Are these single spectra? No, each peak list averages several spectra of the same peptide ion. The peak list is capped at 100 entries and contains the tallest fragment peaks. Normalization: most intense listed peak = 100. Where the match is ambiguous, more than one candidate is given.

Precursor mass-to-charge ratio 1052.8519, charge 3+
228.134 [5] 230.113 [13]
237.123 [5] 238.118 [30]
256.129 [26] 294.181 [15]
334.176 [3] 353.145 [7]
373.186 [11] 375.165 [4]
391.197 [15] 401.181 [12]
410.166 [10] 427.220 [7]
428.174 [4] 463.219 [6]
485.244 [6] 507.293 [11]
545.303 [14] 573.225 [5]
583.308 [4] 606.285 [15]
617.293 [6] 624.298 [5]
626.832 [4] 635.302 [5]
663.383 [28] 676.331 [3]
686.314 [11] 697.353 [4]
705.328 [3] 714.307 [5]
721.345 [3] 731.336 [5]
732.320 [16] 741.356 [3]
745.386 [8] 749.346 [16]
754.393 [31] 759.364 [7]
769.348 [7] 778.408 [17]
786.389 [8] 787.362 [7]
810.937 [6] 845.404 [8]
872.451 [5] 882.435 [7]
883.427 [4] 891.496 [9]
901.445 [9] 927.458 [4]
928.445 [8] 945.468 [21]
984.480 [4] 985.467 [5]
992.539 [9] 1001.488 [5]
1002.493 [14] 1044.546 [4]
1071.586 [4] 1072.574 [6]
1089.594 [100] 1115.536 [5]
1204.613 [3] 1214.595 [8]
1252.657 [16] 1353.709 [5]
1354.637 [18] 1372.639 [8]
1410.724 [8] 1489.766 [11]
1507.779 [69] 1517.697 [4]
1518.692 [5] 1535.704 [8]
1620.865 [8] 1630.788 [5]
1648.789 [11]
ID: YGLETAN(+0.98)PVGPDGTYLPGTYPTLDGVNVFK [99%]
Modifications: deamidation on N7 | Molecular formula: C145H214N32O47 | Monoisotopic mass: 3155.5339 Da | Protein: Isoleucine--tRNA ligase (ileS, P00956) | Protein positions: 349-378 | Protein's organism: Escherichia coli | Order not fixed by the main ion series: Y1-L3, T5-A6, N7-Y15, G25-V26, N27-V28, F29-K30
Identified fragments: 1089.594 = y10, 1507.779 = y14, 754.393 = y14++, 238.118 = internal PGT-H2O, 663.383 = y6, 256.129 = internal PGT, 778.408 = y7, 1252.657 = y11, 732.320 = b7-H2O, 294.181 = y2, 545.303 = y10++, 507.293 = y4, 1489.766 = y14-H2O, 891.496 = y8, 992.539 = y9, 745.386 = y14-H2O++, 1410.724 = y13, 928.445 = b9-H2O, 1620.865 = y15, 427.220 = internal PTLD, 617.293 = b6-H2O, 463.219 = b4, 810.937 = y15++, 1072.574 = y10-NH3, 1353.709 = y12, 635.302 = b6, 985.467 = b10-H2O, 697.353 = y13-NH3++, 626.832 = y11++, 1071.586 = y10-H2O, 583.308 = internal PTLDGV, 334.176 = b3

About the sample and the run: The biological source of the sample is Escherichia coli. Ions fragmented via HCD.